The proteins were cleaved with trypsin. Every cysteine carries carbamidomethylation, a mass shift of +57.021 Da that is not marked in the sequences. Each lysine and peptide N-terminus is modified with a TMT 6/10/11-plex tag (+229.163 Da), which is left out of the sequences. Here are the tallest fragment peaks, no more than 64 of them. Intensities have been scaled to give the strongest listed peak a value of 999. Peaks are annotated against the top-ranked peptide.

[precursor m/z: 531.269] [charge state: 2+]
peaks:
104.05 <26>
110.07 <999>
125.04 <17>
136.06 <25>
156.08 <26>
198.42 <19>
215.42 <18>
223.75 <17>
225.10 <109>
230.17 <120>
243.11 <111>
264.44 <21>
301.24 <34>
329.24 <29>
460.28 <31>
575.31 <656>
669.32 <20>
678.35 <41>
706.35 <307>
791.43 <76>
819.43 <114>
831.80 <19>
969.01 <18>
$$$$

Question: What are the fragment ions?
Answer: 243.11 y2, 329.24 b1, 460.28 b2, 575.31 b3, 706.35 b4, 819.43 b5, 225.10 y2-18, 301.24 a1, 678.35 a4, 791.43 a5, 104.05 Imm-M, 110.07 Imm-H, 230.17 tag ion

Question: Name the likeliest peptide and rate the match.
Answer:
- VMDMLHS | 95%

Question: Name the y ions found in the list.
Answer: y2.

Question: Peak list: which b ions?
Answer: b1, b2, b3, b4 and b5.

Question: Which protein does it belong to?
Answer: Pyridoxal kinase (PDXK, O00764), residues 171 to 177.

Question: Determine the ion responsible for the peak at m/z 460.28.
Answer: The peak at m/z 460.28 is assigned to b2, which represents the first 2 residues (VM), charge 1+.